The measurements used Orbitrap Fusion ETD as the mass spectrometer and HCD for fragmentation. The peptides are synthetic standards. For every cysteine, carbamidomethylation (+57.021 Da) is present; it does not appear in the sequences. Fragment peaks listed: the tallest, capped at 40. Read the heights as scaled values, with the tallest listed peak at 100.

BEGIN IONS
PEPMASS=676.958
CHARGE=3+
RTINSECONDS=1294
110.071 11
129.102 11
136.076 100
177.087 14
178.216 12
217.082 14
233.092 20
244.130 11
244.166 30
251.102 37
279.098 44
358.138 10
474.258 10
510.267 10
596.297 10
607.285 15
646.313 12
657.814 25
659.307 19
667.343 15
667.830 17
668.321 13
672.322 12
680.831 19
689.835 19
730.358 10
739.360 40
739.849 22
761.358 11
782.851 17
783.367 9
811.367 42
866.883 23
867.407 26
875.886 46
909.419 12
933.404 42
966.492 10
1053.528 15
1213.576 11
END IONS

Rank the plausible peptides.
YDEGSYTCSVQTQHEPK, probability 99%

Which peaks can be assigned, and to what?
244.166 = y2, 510.267 = y4, 739.360 = y6, 966.492 = y8, 1053.528 = y9, 1213.576 = y10, 607.285 = y10++, 657.814 = y11++, 782.851 = y13++, 811.367 = y14++, 875.886 = y15++, 933.404 = y16++, 279.098 = b2, 129.102 = y1-H2O, 866.883 = y15-H2O++, 251.102 = a2, 110.071 = imm. H, 136.076 = imm. Y

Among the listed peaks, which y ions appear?
y2, y4, y6, y8, y9, y10, y11, y13, y14, y15 and y16.

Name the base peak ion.
That peak, m/z 136.076, is imm. Y: the immonium ion of tyrosine.

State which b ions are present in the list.
b2.

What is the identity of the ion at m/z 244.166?
m/z 244.166 represents y2, namely the last 2 residues (PK), charge 1+.